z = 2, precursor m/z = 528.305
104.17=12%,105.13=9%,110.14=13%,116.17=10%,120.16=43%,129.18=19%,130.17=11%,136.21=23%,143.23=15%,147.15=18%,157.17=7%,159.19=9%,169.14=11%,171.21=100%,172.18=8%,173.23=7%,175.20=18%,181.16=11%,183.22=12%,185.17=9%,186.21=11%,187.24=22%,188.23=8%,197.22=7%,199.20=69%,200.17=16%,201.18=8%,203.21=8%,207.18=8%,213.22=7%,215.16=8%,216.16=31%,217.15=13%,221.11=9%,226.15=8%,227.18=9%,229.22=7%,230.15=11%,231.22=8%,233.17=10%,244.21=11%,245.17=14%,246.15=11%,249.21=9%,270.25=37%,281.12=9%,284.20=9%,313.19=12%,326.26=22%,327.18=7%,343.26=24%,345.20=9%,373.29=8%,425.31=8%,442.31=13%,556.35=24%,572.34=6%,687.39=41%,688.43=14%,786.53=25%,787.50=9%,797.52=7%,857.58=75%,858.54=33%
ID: VVAVMNVPAR
P(correct): 99%
PTMs: none
Bond coverage: 7 of 9
From protein: Tetratricopeptide repeat protein 14 homolog isoform X1 (LOC726093, A0A7M7IQK5)
Stretches of unproven order: P8-A9
Matched peaks:
104.17 imm. M
157.17 y1-H2O
171.21 a2
175.20 y1
181.16 b2-H2O
199.20 b2
229.22 y2-NH3
270.25 b3
326.26 y3-NH3
343.26 y3
425.31 y4-NH3
442.31 y4
556.35 y5
687.39 y6
688.43 y6 M+1
786.53 y7
787.50 y7 M+1
857.58 y8
858.54 y8 M+1

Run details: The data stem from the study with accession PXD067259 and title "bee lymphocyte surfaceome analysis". Organism of origin: Apis mellifera. Experimental condition: material: hemocytes; extract: cell-surface tryptic shaving peptides. Digested with trypsin. How were the spectra acquired? On Orbitrap Exploris 240, using HCD. Fragments were measured at unit resolution, so match them within 0.5 m/z.